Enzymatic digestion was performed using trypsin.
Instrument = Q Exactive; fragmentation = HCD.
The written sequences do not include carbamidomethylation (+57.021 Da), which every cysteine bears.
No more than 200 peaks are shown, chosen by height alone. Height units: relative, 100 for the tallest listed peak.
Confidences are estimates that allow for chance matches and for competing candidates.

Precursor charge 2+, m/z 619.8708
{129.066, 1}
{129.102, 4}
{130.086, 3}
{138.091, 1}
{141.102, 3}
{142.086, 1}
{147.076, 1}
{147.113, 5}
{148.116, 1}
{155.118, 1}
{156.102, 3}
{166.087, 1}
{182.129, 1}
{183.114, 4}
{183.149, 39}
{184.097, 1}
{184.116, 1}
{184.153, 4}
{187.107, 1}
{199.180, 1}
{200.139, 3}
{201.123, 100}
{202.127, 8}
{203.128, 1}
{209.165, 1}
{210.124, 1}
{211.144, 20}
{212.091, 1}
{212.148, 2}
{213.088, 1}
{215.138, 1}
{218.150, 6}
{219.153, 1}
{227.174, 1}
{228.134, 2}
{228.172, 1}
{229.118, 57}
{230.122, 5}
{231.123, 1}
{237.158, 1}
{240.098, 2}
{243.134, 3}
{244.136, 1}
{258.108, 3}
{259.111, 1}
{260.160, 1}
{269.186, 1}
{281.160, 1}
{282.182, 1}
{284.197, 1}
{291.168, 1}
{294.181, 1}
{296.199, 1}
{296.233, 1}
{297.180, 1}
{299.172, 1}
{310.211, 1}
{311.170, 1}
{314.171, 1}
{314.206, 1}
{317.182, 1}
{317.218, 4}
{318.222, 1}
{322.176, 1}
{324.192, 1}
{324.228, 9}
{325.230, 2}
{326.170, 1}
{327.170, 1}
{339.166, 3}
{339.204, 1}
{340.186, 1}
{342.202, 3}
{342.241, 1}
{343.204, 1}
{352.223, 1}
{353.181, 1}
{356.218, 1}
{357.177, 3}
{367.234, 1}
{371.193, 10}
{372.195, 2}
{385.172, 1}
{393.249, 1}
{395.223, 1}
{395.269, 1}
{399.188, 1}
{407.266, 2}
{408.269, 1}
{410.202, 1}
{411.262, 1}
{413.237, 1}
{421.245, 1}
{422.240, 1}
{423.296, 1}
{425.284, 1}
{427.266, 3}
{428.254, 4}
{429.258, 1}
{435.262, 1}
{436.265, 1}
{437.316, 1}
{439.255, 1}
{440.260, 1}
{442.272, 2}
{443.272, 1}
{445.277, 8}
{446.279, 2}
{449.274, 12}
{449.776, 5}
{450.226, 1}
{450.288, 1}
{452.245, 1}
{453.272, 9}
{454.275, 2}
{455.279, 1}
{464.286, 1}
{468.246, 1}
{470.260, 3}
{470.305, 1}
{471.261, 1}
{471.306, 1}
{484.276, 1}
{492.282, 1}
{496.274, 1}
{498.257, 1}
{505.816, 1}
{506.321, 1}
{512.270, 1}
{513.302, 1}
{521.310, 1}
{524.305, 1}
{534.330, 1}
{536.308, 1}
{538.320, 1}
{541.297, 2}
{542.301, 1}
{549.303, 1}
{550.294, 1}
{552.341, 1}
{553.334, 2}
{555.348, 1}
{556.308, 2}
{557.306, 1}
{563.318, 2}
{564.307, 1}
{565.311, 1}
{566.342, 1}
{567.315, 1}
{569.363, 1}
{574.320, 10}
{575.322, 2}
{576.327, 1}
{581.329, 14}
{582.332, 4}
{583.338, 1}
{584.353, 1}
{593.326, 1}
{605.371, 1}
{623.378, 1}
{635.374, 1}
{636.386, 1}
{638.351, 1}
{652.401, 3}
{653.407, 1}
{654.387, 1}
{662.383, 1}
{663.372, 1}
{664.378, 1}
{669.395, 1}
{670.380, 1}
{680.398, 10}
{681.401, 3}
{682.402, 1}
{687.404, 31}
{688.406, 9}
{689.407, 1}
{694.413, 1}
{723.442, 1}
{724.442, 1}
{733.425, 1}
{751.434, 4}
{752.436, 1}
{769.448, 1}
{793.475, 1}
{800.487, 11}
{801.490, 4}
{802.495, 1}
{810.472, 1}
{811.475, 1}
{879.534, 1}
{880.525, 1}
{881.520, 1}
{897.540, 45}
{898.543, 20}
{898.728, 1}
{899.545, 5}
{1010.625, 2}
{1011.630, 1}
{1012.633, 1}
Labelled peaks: no assignments
Candidate sequences: none found
Measured neutral mass: 1237.727 Da